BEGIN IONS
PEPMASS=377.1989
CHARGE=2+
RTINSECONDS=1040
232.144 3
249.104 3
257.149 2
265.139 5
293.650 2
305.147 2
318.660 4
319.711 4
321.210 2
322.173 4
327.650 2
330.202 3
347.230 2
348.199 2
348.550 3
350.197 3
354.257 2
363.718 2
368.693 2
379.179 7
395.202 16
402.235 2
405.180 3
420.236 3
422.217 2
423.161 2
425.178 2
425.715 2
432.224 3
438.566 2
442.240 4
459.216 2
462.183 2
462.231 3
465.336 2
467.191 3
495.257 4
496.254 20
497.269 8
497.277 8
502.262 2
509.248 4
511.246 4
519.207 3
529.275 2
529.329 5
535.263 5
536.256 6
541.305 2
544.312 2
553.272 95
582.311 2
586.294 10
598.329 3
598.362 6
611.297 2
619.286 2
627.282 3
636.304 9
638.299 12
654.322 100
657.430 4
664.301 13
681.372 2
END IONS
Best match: VTGTYGR
Match probability: 99%
Precursor error: +2.0 ppm; Bond coverage: 5 of 6; Species: Phocaeicola dorei; Precursor neutral mass: 752.383 Da; Residues the ladder does not order: G6-R7
Ions assigned: [(232.144, "y2"), (318.660, "y6-H2O++"), (395.202, "y3"), (496.254, "y4"), (535.263, "y5-H2O"), (536.256, "y5-NH3"), (553.272, "y5"), (636.304, "y6-H2O"), (654.322, "y6")]

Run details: Sample species: Phocaeicola dorei CL02T00C15. Sample details: strain: CL02T00C15; medium: SAB+ broth. The proteins had been digested by trypsin. The data come from timsTOF Pro.